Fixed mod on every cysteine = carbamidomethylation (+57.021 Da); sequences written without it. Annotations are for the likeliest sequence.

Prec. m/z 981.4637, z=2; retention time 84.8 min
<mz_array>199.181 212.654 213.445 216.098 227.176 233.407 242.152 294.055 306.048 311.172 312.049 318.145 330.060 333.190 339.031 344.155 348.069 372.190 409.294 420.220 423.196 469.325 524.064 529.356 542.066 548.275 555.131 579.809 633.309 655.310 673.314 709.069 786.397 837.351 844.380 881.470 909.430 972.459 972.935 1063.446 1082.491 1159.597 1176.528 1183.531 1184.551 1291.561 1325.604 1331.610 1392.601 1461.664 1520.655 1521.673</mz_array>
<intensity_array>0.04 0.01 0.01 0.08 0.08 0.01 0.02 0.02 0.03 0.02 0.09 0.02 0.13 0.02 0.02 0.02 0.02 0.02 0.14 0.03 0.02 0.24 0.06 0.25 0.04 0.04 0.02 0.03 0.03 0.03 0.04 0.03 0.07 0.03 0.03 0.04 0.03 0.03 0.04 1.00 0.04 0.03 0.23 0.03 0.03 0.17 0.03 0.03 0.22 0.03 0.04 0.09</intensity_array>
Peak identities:
| m/z | ion |
|---|---|
| 199.18 | a2 |
| 216.10 | internal-SQ |
| 227.18 | b2 |
| 333.19 | y3 |
| 344.16 | internal-SQQ |
| 420.22 | y4 |
| 548.28 | y5 |
| 786.40 | b7 |
| 837.35 | y7 |
| 881.47 | b8-H2O |
| 972.46 | p-H2O^2 |
| 1063.45 | y9 |
| 1176.53 | y10 |
| 1291.56 | y11 |
| 1392.60 | y12 |
| 1520.66 | y13 |
Call: LLSQQTDLPECEQSSAR
Estimated probability: 99%
Formula: C79H132N24O32S | Theoretical neutral mass: 1960.9160 Da | Cleavages seen: 10 of 16 | Organism: Homo sapiens

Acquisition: The sample analysed here came from Homo sapiens. Fragmented using HCD.